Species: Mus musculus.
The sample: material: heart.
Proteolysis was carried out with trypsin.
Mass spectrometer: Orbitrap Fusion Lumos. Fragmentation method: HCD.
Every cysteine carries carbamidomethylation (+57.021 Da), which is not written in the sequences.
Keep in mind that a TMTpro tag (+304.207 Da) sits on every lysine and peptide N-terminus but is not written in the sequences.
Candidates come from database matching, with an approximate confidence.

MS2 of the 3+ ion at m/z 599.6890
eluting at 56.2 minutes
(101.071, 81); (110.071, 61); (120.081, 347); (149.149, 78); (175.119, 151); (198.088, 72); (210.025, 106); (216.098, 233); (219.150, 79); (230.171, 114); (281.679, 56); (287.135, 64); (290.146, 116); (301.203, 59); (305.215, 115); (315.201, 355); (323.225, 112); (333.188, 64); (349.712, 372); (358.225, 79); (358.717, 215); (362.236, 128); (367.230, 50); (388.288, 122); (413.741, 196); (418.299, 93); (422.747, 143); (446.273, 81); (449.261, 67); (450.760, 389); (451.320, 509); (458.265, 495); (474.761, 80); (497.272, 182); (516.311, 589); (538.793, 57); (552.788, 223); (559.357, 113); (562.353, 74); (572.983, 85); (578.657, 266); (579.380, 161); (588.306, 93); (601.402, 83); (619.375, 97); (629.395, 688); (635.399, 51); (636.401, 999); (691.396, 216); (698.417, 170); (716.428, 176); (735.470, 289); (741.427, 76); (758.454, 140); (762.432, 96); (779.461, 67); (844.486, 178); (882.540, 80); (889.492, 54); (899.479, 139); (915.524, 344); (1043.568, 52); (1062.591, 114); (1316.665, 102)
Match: GPGLSQAFVGQK [very high]
Theoretical neutral mass: 1796.0442 Da
Explained intensity: 50%
Bonds covered: 10 of 11
Organism: Mus musculus
Assignments:
451.320,y1
579.380,y2
636.401,y3
735.470,y4
882.540,y5
362.236,b1
516.311,b3
629.395,b4
716.428,b5
844.486,b6
915.524,b7
1062.591,b8
562.353,y2-17
281.679,y2-17(2+)
619.375,y3-17
698.417,b5-18
601.402,a4
198.088,int. SQ-18
216.098,int. SQ
287.135,int. SQA
101.071,immonium Q
120.081,immonium F
305.215,cleaved tag